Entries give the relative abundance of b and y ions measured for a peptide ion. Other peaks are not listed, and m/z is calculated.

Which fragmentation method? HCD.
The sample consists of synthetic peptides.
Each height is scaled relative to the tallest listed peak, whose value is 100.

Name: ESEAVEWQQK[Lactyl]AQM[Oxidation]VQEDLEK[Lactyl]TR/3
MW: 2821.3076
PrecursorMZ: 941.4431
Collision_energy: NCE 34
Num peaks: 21
175.119 39 y1
217.082 12 b2
276.167 15 y2
346.124 23 b3
417.162 22 b4
476.283 32 y3
516.230 12 b5
605.325 33 y4
645.273 13 b6
718.409 43 y5
831.352 7 b7
833.436 58 y6
962.479 77 y7
1089.528 5 y16(2+)
1090.537 100 y8
1189.606 74 y9
1287.585 7 b10
1303.624 8 y20(2+)
1336.641 25 y10
1464.700 11 y11
1535.737 17 y12

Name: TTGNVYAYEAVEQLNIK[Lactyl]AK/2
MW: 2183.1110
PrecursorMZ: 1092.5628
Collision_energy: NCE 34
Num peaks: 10
147.113 100 y1
203.103 35 b2
374.167 54 b4
418.266 80 y3
473.235 39 b5
645.393 48 y5
1015.578 43 y8
1114.647 47 y9
1314.726 47 y11
1548.827 56 y13

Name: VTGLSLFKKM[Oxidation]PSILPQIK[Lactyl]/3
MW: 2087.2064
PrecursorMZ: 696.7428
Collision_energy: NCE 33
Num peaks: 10
110.071 5 y1(2+)
201.123 15 b2
258.145 21 b3
371.229 7 b4
458.261 100 b5
557.329 53 y4
571.345 33 b6
670.413 52 y5
783.497 7 y6
870.529 7 y7

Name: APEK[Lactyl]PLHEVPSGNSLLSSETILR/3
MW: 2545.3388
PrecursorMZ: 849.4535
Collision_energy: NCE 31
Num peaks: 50
169.097 11 b2
175.119 35 y1
288.203 6 y2
298.140 10 b3
401.287 4 y3
403.224 1 y7(2+)
423.229 12 b7(2+)
459.766 1 y8(2+)
487.751 53 b8(2+)
498.256 16 b4
502.335 11 y4
537.285 24 b9(2+)
585.811 1 b10(2+)
595.309 1 b5
629.327 2 b11(2+)
631.377 12 y5
657.838 3 b12(2+)
708.393 7 b6
714.859 19 b13(2+)
718.409 35 y6
737.399 20 y14(2+)
758.376 28 b14(2+)
805.441 100 y7
814.918 4 b15(2+)
845.452 11 b7
871.460 2 b16(2+)
918.525 93 y8
919.984 2 y17(2+)
958.492 2 b18(2+)
974.494 22 b8
976.526 1 y18(2+)
1025.052 1 y19(2+)
1031.609 22 y9
1073.563 55 b9
1118.642 14 y10
1125.110 1 y20(2+)
1186.621 1 b22(2+)
1189.632 3 y21(2+)
1232.684 5 y11
1238.158 1 y22(2+)
1257.647 3 b11
1289.706 6 y12
1314.669 3 b12
1376.738 7 y13
1428.712 4 b13
1473.791 27 y14
1515.744 1 b14
1572.859 1 y15
1628.828 1 b15
1701.902 1 y16

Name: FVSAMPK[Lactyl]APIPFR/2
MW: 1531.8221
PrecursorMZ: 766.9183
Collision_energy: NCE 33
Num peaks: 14
175.119 11 y1
247.144 13 b2
334.176 8 b3
405.213 5 b4
419.240 10 y3
499.295 19 y8(2+)
564.815 2 y9(2+)
629.377 13 y5
700.414 11 y6
900.530 5 y7
997.583 100 y8
1128.623 16 y9
1199.661 7 y10
1286.693 27 y11

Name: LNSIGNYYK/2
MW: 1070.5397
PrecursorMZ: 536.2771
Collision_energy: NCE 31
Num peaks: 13
147.113 31 y1
228.134 56 b2
310.176 31 y2
315.166 25 b3
379.198 2 y6(2+)
422.714 1 y7(2+)
473.239 13 y3
587.282 8 y4
644.304 100 y5
757.388 25 y6
762.378 1 b7
844.420 73 y7
958.463 33 y8

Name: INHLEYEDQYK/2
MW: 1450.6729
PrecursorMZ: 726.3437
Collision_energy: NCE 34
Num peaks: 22
147.113 40 y1
228.134 7 b2
310.176 42 y2
365.193 100 b3
438.235 21 y3
478.277 16 b4
507.730 3 b8(2+)
553.262 31 y4
607.320 19 b5
612.780 63 y9(2+)
669.802 18 y10(2+)
682.304 16 y5
770.383 9 b6
845.368 44 y6
899.426 8 b7
974.410 86 y7
1014.453 17 b8
1087.494 80 y8
1142.511 13 b9
1224.553 21 y9
1305.575 2 b10
1338.596 2 y10

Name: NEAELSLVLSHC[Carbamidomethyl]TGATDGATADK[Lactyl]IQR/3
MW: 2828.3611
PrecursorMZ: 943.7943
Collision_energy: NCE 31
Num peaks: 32
175.119 91 y1
244.093 100 b2
303.178 5 y2
315.130 64 b3
416.262 9 y3
444.173 80 b4
616.378 32 y4
624.315 15 y11(2+)
644.289 8 b6
688.344 14 y13(2+)
727.851 15 b13(2+)
731.405 57 y5
802.442 34 y6
856.441 7 b8
887.413 10 y16(2+)
899.917 6 b17(2+)
903.489 64 y7
930.929 2 y17(2+)
963.947 6 b19(2+)
974.527 23 y8
1031.548 31 y9
1037.005 22 y19(2+)
1093.547 1 y20(2+)
1146.575 24 y10
1193.616 17 b11
1247.623 13 y11
1318.660 15 y12
1328.132 4 b25(2+)
1358.166 1 y25(2+)
1375.681 7 y13
1476.729 2 y14
1511.716 8 b14

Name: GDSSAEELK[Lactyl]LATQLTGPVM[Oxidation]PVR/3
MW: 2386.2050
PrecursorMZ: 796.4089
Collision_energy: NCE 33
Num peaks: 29
173.056 8 b2
175.119 32 y1
260.088 6 b3
274.187 4 y2
347.120 3 b4
357.702 28 y6(2+)
371.240 29 y3
386.213 18 y7(2+)
418.157 6 b5
436.737 6 y8(2+)
493.279 5 y9(2+)
518.276 19 y4
547.199 5 b6
551.767 5 b10(2+)
617.344 7 y5
676.242 12 b7
714.397 51 y6
771.418 82 y7
789.326 14 b8
872.466 100 y8
985.535 33 y17(2+)
985.550 33 y9
989.442 32 b9
1057.520 5 b20(2+)
1102.526 13 b10
1113.609 10 y10
1173.563 8 b11
1214.656 13 y11
1285.693 7 y12

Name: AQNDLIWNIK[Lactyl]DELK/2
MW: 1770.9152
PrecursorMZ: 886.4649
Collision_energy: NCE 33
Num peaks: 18
147.113 14 y1
200.103 46 b2
260.197 14 y2
314.146 5 b3
389.239 7 y3
429.173 23 b4
504.266 26 y4
542.257 11 b5
655.341 4 b6
704.383 44 y5
817.467 22 y6
931.509 39 y7
955.463 4 b8
1117.589 100 y8
1230.673 45 y9
1343.757 9 y10
1458.784 7 y11
1572.827 11 y12